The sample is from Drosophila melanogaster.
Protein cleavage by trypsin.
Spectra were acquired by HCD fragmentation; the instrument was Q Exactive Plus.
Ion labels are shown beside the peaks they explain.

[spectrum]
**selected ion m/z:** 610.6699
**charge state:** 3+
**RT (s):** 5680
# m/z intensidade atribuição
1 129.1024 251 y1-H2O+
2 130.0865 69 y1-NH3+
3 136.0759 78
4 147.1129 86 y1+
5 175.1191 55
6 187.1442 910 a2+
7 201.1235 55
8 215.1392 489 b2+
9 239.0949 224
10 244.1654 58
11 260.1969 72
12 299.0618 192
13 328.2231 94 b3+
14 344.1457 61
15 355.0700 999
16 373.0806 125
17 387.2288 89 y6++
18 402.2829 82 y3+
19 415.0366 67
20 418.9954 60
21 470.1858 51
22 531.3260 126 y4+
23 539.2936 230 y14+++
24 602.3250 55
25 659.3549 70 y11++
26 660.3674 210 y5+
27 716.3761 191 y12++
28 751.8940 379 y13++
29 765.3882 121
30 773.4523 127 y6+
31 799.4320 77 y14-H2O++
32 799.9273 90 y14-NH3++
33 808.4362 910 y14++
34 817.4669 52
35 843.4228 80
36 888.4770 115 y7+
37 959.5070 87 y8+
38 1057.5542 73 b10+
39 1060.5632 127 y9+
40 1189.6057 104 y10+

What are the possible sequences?
TLLANKETADLEEVRK, probability 0.99